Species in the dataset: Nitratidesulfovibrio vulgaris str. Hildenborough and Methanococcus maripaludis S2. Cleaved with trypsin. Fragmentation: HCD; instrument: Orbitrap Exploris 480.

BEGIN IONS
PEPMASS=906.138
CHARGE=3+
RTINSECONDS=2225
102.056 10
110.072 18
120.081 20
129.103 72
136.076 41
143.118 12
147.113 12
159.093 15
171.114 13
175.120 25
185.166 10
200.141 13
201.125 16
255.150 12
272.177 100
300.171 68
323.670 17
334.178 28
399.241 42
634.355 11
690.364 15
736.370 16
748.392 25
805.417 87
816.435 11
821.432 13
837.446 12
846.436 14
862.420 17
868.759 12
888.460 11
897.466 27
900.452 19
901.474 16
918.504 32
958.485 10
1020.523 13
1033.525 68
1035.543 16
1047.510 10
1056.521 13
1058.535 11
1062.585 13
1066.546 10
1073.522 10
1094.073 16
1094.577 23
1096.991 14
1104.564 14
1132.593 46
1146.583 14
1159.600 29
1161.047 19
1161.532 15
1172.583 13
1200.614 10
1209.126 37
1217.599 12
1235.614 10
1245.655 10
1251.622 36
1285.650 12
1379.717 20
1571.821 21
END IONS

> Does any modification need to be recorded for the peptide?
None.

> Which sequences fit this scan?
WIVMGSELKTPDNIVDIGNSGTTLR
Posterior probability: 99%

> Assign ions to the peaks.
imm E 102.056, int(IG-CO) 143.118, imm W 159.093, int(IG) 171.114, y1 175.120, a2 272.177, b2 300.171, b3 399.241, y6 634.355, b13(2+) 736.370, y7 748.392, y8 805.417, precursor-NH3(3+) 900.452, y9-NH3 901.474, y9 918.504, y10 1033.525, y21(2+) 1094.073, y21(2+) iso1 1094.577, y11 1132.593, y22(2+) 1159.600, y23-NH3(2+) 1200.614, y23(2+) 1209.126, y15 1571.821

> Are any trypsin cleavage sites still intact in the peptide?
Yes: after K9 (1 in all).

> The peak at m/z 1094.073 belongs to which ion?
Ion: y21(2+). m/z: 1094.073. Corresponds to the last 21 residues (GSELKTPDNIVDIGNSGTTLR), charge 2+.